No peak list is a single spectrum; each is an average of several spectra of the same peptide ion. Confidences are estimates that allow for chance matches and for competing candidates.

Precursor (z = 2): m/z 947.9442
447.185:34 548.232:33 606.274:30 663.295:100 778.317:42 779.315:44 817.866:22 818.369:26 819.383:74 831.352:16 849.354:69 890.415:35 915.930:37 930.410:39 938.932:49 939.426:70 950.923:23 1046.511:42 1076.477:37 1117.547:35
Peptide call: M[+15.9949]IGETTEAVGAGVGGGSSGNK (90%)
Molecular formula: C75H127N23O32S
Calculated monoisotopic mass: 1893.8738 Da
Explained intensity: 92%
Cleavages seen: 9 of 20
Residues whose order the peaks leave open: M1-I2, G3-E4, T6-E7, V9-G10, G12-V13, G15-K21
Annotated peaks:
447.185 b4
548.232 b5
606.274 y7
663.295 y8
778.317 b7
817.866 y19(2+)
818.369 y19(2+) isotope
819.383 y10
831.352 b8-H2O
849.354 b8
890.415 y11
915.930 precursor-CH4SO(2+)
930.410 b9-H2O
938.932 precursor-H2O(2+)
939.426 precursor-NH3(2+)
1046.511 y13
1076.477 b11
1117.547 y14

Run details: Species sampled: Zea mays. The method of fragmentation was CID.